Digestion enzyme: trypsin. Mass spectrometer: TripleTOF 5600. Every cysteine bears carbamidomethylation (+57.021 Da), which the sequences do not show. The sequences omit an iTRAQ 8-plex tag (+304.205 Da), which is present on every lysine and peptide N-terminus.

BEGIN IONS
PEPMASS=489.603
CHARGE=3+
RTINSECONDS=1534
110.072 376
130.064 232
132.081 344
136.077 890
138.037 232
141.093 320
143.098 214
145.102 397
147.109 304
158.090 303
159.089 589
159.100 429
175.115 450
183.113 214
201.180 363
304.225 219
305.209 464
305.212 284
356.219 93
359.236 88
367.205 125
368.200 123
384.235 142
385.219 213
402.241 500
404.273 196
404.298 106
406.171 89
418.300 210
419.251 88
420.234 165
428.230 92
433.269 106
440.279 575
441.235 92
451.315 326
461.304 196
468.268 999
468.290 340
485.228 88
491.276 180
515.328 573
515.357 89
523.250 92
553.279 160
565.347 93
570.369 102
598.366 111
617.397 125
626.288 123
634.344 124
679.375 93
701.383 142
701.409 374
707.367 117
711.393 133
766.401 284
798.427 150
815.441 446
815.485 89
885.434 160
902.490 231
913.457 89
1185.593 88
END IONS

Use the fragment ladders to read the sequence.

Since the precursor at m/z 489.603 has charge 3+, its neutral mass is 1465.787 Da.

y-ion series, C-terminus onward, starting at 19.018 (water plus a proton):
y1 175.115: +156.097 = R
y3 402.241: +227.126 = a gap consistent with A + R, or L/I + N, or Q + V
y4 515.328: +113.087 = L/I
y5 701.409: +186.081 = W
y6 815.441: +114.032 = N
y7 902.490: +87.049 = S
MH+ exceeds the last y ion by 564.30, corresponding to a gap consistent with E + M, or P + Y, after taking off the terminal +304.21

We read the b series from the N-terminus, starting from a proton (1.007):
b1 468.268: +467.261 = Y with the terminal +304.21
b? 766.401: +298.133 = a gap, not read here

Given the precursor mass, the b ion at 468.268 and the y ion at 902.490 break bonds that are 97.04 apart: P

What the steps support is YPSNWL[227.126 Da]R; they leave the rest open. Leu and Ile weigh the same, so both are written L.

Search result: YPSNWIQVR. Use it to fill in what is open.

227.126: QV, 227.127 by calculation
Whole peptide: calculated 1465.798 Da, measured 1465.787.

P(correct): 99%
Ions assigned:
  468.268 b_1
  136.077 immonium Y
  159.089 immonium W
  440.279 a_1
  515.328 y_4
  402.241 y_3
  175.115 y_1
  815.441 y_6
  701.409 y_5
  158.090 y_1-NH3
  305.212 intact tag
  766.401 b_4
  902.490 y_7
  385.219 y_3-NH3
  491.276 y_8-H2O^2
  885.434 y_7-NH3
  798.427 y_6-NH3
  384.235 y_3-H2O
  634.344 b_3-H2O
  565.347 b_2
  428.230 WIQ internal